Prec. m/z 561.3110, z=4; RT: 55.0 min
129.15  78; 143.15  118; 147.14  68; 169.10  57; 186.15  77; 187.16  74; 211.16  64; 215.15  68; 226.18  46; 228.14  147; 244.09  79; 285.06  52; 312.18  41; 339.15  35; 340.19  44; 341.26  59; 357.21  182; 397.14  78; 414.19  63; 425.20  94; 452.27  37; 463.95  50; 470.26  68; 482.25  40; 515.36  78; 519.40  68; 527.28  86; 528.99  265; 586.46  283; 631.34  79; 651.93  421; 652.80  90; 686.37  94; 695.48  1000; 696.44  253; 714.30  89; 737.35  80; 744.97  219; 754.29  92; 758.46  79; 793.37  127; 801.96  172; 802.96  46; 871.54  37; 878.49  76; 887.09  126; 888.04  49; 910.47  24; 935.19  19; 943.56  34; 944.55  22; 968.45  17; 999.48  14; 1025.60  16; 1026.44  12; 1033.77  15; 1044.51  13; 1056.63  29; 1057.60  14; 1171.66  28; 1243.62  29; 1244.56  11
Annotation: 147.14: y1 +K, 515.36: y4 +RLV, 758.46: y6 +KD, 871.54: y7 +L, 1056.63: y9 +GQ, 1171.66: y10 +D, 586.46: y10++, 651.93: y11++ +M, 695.48: y12++ +S, 744.97: y13++ +V, 801.96: y14++ +N, 887.09: y16++ +GL, 943.56: y17++ +I, 228.14: b2 +LN, 357.21: b3 +E, 470.26: b4 +I, 527.28: b5 +G, 754.29: b7 +LN, 1243.62: b12, 129.15: y1-H2O, 341.26: y3-H2O, 211.16: b2-NH3, 339.15: b3-H2O, 340.19: b3-NH3, 452.27: b4-H2O, 737.35: b7-NH3, 528.99: y9++ or y14-H2O+++, 686.37: b13++ or y12-H2O++, 793.37: y14-NH3++ or y14-H2O++, 1057.60: y9 M+1, 1244.56: b12 M+1
Shortlist: {"LNEIGLNVSMDGQLKDRLVK": 0.99}
Monoisotopic mass: 2241.2151 Da
Error: -0.1 ppm
Cleavages seen: 15 of 19
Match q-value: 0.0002
Observed mass: 2241.215 Da

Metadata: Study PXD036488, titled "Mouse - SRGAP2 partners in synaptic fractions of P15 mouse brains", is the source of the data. The sample was obtained from Mus musculus. Conditions of this sample: strain: Swiss; material: brain synaptic membrane fraction; time: postnatal day 15; extract: co-immunoprecipitation, on-bead tryptic digest. For digestion, trypsin was used. Fragmentation was carried out by HCD, with Orbitrap Fusion as the instrument. MS2 resolution: low (0.5 m/z tolerance).